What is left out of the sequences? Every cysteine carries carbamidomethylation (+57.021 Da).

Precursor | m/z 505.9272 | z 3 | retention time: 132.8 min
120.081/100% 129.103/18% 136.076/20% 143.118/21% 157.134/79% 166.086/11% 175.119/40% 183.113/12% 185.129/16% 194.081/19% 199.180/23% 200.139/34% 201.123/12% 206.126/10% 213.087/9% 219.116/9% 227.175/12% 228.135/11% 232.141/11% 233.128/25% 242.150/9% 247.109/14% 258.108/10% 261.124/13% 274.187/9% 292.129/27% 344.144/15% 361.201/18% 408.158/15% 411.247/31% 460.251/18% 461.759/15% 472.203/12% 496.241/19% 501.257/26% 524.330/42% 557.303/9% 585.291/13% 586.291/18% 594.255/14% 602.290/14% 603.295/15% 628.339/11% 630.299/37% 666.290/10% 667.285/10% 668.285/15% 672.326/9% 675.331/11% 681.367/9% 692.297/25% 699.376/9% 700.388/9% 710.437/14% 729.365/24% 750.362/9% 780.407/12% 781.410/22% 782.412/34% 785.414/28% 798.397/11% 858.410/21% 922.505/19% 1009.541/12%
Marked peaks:
524.330,y4
175.119,y1
411.247,y3
233.128,a2
136.076,imm. Y
922.505,y8
461.759,y8^2
408.158,b3
710.437,y6
594.255,b5
261.124,b2
1009.541,y9
206.126,y3^2
274.187,y2
Ranked matches:
1. PYM(ox)VSPDSVLHVR | high, 99%
Modified residues: oxidation on M3; Formula: C67H106N18O20S; Monoisotopic mass: 1514.7551 Da; Precursor error: +3.0 ppm; Matched intensity: 23%; Backbone bonds with an ion: 9 of 12; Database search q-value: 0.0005

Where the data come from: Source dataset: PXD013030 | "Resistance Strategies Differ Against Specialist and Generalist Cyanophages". Conditions of this sample: organism: Synechococcus; treatment: cyanophage infection. Digestion protease: trypsin. MS2 spectra: HCD, acquired on Q Exactive.